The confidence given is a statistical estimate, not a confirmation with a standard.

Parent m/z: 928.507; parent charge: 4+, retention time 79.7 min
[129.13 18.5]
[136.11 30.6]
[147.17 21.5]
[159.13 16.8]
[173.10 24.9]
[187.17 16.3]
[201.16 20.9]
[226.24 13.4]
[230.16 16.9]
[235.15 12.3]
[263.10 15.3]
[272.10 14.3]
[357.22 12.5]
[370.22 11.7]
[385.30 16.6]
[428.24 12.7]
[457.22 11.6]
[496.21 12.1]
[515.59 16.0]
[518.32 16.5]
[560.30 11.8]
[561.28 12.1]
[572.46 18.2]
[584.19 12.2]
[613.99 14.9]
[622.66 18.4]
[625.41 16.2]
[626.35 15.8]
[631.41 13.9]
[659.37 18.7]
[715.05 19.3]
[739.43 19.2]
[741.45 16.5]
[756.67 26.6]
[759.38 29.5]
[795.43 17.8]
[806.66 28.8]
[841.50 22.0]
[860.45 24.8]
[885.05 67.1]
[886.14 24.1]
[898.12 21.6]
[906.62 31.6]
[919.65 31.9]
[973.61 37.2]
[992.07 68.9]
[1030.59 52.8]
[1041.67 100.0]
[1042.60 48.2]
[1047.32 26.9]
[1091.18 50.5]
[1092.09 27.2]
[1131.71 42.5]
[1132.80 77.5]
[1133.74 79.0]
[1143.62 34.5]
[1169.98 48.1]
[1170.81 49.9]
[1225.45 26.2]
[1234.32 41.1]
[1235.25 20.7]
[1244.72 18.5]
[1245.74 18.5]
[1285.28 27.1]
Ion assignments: 147.17 is y1 +K, 496.21 is y4 +HLV, 625.41 is y5 +E, 795.43 is y7 +AV, 841.50 is y15++, 885.05 is y16++ +S, 992.07 is y18++ +TI, 1041.67 is y19++ +V, 1091.18 is y20++ +V, 1169.98 is y22++ +GT, 1234.32 is y23++ +Q, 201.16 is b2 +SL, 518.32 is b4 +FK[+42.0470], 631.41 is b5 +L, 759.38 is b6 +Q, 860.45 is b7 +T, 973.61 is b8 +L, 1030.59 is b9 +G, 1143.62 is b10 +L, 572.46 is b10++, 1244.72 is b11 +T, 129.13 is y1-H2O, 173.10 is a2, 741.45 is b6-H2O or y13++
Interpretation: SLFK[+42.0470]LQTLGLTQGTVVTISAEGEDEQKAVEHLVK - 0.85; none of these - 0.15
Mods: trimethylation on K4
Theoretical neutral mass: 3710.0142 Da
Intensity explained: 45%
Bond coverage: 19 of 33
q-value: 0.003
Order not fixed by the main ion series: S1-L2, F3-K4, G13-T14, T17-I18, A20-K27, A28-V29, H31-V33

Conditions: The digestion used trypsin. Instrument: Orbitrap Fusion, HCD. Fragment masses are of low resolution, good to about 0.5 m/z.